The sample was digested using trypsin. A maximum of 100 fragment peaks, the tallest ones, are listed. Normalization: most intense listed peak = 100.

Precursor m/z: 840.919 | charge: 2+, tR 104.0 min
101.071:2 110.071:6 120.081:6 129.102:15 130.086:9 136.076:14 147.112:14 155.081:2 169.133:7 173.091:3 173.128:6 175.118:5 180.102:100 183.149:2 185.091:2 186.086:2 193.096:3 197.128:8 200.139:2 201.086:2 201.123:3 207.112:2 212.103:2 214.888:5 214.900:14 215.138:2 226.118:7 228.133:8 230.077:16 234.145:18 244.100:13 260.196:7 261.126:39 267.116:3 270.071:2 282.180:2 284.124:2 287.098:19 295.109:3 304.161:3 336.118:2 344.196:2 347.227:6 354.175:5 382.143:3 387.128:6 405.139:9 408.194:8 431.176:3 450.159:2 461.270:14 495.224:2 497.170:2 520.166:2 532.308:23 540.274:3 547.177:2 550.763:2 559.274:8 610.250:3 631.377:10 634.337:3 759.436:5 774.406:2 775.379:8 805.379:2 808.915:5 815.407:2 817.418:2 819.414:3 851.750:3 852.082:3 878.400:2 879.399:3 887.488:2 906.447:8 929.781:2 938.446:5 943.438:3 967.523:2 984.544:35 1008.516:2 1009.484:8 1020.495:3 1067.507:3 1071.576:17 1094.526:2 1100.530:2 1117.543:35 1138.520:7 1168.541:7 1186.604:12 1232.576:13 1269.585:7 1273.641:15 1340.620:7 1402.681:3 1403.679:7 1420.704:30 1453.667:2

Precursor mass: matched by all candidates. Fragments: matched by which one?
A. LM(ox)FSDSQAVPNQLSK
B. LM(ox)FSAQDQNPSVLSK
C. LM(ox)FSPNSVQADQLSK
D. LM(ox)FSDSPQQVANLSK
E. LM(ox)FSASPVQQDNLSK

D, peptide LM(ox)FSDSPQQVANLSK. The matched b and y ions number 12 for A, 9 for B, 10 for C, 17 for D and 10 for E.

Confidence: 99%
What each peak is: Q immonium = 101.071; F immonium = 120.081; y1-18 = 129.102; y1-17 = 130.086; y1 = 147.112; b2-64 = 197.128; y2 = 234.145; b2 = 261.126; b3-64 = 344.196; y3 = 347.227; int PQQ = 354.175; int M(ox)FS = 382.143; b3 = 408.194; y4 = 461.270; b4 = 495.224; int M(ox)FSD = 497.170; y5 = 532.308; b5 = 610.250; y6 = 631.377; y7 = 759.436; parent-64^2+ = 808.915; y8 = 887.488; y9-17 = 967.523; y9 = 984.544; y10 = 1071.576; y11 = 1186.604; y12 = 1273.641; y13-18 = 1402.681; y13-17 = 1403.679; y13 = 1420.704